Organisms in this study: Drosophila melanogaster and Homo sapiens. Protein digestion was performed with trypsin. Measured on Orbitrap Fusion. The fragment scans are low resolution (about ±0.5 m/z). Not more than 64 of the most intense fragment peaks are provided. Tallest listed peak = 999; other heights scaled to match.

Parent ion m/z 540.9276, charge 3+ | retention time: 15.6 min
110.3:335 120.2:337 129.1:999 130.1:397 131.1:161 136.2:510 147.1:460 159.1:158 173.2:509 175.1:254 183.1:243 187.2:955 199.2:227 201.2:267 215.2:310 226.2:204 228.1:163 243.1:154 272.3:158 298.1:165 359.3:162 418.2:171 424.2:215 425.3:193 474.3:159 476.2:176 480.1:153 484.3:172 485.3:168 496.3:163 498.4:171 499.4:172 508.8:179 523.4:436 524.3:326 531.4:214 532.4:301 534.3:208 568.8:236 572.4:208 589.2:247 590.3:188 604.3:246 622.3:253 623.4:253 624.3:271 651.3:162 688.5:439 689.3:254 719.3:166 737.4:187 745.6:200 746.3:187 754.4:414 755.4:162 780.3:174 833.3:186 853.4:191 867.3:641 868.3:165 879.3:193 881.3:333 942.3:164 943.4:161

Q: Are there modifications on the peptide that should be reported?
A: Yes, the peptide is modified: carbamidomethylation on C7.

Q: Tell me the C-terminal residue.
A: Lysine (K)

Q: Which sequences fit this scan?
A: LNQEKEC[Carbamidomethyl]DWTGLK
Certainty: 0.99
Runners-up: -

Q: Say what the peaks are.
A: 147.1 = y1 +K; 418.2 = y4 +TGL; 604.3 = y5 +W; 719.3 = y6 +D; 879.3 = y7 +C[Carbamidomethyl]; 568.8 = y9^2+ +KE; 754.4 = y12^2+ +NQE; 228.1 = b2 +LN; 129.1 = y1-H2O; 243.1 = y2-NH3 or b4^2+; 159.1 = immonium W

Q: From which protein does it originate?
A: WD repeat-containing protein 82 (Wdr82, Q9VLN1, Drosophila melanogaster), residues 191 to 203.

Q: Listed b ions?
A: b2.